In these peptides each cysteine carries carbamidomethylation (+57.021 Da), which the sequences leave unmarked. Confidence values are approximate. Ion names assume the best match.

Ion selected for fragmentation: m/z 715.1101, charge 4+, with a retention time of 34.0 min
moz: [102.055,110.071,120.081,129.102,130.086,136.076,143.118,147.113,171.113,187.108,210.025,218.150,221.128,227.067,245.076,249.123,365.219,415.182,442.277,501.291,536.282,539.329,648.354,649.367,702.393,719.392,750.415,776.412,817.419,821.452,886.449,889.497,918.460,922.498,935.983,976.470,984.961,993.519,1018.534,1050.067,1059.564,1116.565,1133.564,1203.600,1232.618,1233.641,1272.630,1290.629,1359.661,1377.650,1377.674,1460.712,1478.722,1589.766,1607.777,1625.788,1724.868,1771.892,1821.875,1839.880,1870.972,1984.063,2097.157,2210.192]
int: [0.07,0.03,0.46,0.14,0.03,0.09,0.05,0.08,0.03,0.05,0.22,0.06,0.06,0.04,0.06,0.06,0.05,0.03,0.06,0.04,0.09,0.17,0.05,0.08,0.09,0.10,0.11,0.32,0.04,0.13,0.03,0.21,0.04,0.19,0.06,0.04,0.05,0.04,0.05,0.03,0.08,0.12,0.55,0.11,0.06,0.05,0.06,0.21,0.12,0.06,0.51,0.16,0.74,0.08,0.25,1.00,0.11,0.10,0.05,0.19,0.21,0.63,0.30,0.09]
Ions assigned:
* 147.113 = y1 +K
* 218.150 = y2 +A
* 365.219 = y3 +F
* 536.282 = y5 +GN
* 649.367 = y6 +L
* 750.415 = y7 +T
* 821.452 = y8 +A
* 922.498 = y9 +T
* 1059.564 = y10 +H
* 1203.600 = y12 +SG
* 1290.629 = y13 +S
* 1377.674 = y14 +S
* 1478.722 = y15 +T
* 1625.788 = y16 +F
* 1724.868 = y17 +V
* 1839.880 = y18 +D
* 984.961 = y19^2 +E
* 501.291 = b4
* 648.354 = b5 +F
* 719.392 = b6 +A
* 776.412 = b7 +G
* 889.497 = b8 +I
* 1018.534 = b9 +E
* 1133.564 = b10 +D
* 129.102 = y1-H2O
* 130.086 = y1-NH3
* 1272.630 = y13-H2O
* 1359.661 = y14-H2O
* 1460.712 = y15-H2O
* 1607.777 = y16-H2O
* 1821.875 = y18-H2O
* 143.118 = internal GI-CO
* 171.113 = internal GI
* 221.128 = internal FT-CO
* 227.067 = internal ED-H2O
* 245.076 = internal ED
* 249.123 = internal FT
* 415.182 = internal GIED
* 102.055 = E immonium
* 110.071 = H immonium
* 120.081 = F immonium
Best candidate: KMLQFAGIEDVFTSSSGHTATLGNFAK
Confidence: very strong
PTMs: none | Elemental formula: C127H197N33O40S | Calculated monoisotopic mass: 2856.4116 Da | Intensity explained: 72% | Protein match: Small ribosomal subunit protein uS5 (ACA1_048210, L8GFS4)

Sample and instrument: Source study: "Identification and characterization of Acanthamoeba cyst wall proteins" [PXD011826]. Organism(s): Acanthamoeba castellanii str. Neff. Sample conditions: strain: Neff; material: purified mature cyst walls. Enzyme: trypsin.